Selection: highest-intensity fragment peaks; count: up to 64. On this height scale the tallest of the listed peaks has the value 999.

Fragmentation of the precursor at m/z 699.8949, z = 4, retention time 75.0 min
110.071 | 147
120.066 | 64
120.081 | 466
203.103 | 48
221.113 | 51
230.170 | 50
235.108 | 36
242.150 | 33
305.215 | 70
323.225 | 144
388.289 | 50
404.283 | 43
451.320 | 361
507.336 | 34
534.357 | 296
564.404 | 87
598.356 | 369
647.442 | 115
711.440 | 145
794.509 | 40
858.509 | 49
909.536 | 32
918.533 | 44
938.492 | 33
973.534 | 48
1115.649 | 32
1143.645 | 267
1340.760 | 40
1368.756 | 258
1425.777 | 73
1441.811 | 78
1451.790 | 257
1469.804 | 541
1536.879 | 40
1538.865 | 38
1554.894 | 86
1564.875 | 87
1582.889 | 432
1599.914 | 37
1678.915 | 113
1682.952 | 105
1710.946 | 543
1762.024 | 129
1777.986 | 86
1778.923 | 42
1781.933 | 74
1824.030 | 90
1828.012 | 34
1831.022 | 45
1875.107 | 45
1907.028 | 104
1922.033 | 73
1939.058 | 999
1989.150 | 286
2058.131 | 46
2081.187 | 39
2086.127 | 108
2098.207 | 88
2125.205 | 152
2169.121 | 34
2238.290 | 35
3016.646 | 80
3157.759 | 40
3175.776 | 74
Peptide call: (tmtpro)-VQTERPQPQTLQLDFLM(ox)K(tmtpro)
Confidence: firm
Modified residues: a TMTpro tag on the N-terminus, oxidation on M17 and a TMTpro tag on K18
Precursor error: +0.1 ppm
Share of listed intensity explained: 72%
Observed mass: 2795.550 Da
Stretches of unproven order: Q2-R5, P6-Q7, P8-Q9
Matched peaks:
120.081,F immonium
242.150,int. LQ
305.215,intact tag
404.283,b1
451.320,y1
534.357,y2-64
598.356,y2
647.442,y3-64
711.440,y3
794.509,y4-64
858.509,y4
909.536,y5-64
918.533,b5
973.534,y5
1115.649,a7
1143.645,b7
1340.760,a9
1368.756,b9
1441.811,a10
1451.790,b10-18
1469.804,b10
1538.865,y10-18
1554.894,a11
1564.875,b11-18
1582.889,b11
1682.952,a12
1710.946,b12
1824.030,b13
1922.033,b14-17
1939.058,b14
2058.131,a15
2086.127,b15

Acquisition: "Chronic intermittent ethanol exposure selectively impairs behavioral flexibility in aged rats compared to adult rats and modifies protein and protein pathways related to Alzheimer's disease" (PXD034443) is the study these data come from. Sample: Rattus norvegicus. Recorded for this sample: material: hippocampus; time: aged (70 weeks old at start); tmt mix: ethanol gavage and water gavage rats; fraction: 9. Digestion: trypsin. These spectra were measured on Q Exactive HF.